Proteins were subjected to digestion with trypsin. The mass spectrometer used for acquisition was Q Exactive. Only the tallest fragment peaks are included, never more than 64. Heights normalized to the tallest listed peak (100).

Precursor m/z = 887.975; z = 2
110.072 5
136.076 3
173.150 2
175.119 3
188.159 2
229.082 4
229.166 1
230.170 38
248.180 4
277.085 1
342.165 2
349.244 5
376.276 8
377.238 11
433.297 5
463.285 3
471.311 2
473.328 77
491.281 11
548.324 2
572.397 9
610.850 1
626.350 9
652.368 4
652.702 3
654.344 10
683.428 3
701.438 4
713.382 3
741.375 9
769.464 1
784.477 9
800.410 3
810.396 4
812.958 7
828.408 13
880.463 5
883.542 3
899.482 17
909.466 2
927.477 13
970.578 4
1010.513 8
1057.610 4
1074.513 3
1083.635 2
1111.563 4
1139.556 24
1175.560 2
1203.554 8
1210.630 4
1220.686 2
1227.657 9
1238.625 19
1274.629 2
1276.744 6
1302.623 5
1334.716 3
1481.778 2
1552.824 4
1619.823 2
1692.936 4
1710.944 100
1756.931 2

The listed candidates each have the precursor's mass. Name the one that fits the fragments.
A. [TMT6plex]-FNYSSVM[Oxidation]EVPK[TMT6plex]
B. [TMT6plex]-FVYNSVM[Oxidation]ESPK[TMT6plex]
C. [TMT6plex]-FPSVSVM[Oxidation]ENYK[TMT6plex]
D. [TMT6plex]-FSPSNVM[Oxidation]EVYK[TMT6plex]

[TMT6plex]-FNYSSVM[Oxidation]EVPK[TMT6plex], listed as A. b and y ions matched to peaks: 13 for A, 4 for B, 2 for C and 2 for D.

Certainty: almost certain
Labelled peaks:
* 136.076 = imm Y
* 230.170 = whole tag
* 349.244 = a1
* 376.276 = y1
* 377.238 = b1
* 463.285 = a2
* 473.328 = y2
* 491.281 = b2
* 572.397 = y3
* 626.350 = a3
* 654.344 = b3
* 683.428 = y4-H2O
* 701.438 = y4
* 713.382 = a4
* 741.375 = b4
* 784.477 = y5-CH4SO
* 800.410 = a5
* 810.396 = b5-H2O
* 828.408 = b5
* 883.542 = y6-CH4SO
* 899.482 = a6
* 909.466 = b6-H2O
* 927.477 = b6
* 970.578 = y7-CH4SO
* 1010.513 = b7-CH4SO
* 1057.610 = y8-CH4SO
* 1074.513 = b7
* 1139.556 = b8-CH4SO
* 1175.560 = a8
* 1203.554 = b8
* 1238.625 = b9-CH4SO
* 1274.629 = a9
* 1302.623 = b9
* 1334.716 = y10-CH4SO